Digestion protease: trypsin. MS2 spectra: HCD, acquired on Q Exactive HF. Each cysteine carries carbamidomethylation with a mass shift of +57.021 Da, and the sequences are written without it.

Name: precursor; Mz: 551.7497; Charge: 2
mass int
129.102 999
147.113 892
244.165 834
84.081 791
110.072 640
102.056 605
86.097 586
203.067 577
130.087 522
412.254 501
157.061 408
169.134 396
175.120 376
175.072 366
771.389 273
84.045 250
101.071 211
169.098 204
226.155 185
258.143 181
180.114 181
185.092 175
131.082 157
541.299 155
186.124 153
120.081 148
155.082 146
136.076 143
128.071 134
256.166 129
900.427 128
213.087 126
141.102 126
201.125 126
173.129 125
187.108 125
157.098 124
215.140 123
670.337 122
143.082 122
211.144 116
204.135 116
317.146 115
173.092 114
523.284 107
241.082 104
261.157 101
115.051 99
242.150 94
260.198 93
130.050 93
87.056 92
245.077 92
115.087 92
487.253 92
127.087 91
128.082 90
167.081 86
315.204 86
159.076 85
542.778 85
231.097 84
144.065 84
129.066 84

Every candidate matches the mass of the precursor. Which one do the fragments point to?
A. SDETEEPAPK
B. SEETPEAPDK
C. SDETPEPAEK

Option A: SDETEEPAPK.

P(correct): 0.99
Annotated peaks: imm. E-18 = 84.05 | imm. K-17 = 84.08 | imm. E = 102.06 | y1-18 = 129.10 | y1-17 = 130.09 | y1 = 147.11 | a2 = 175.07 | b2 = 203.07 | y2-18 = 226.16 | y2 = 244.17 | y3 = 315.20 | y4 = 412.25 | y5-18 = 523.28 | y5 = 541.30 | y6 = 670.34 | y7 = 771.39 | y8 = 900.43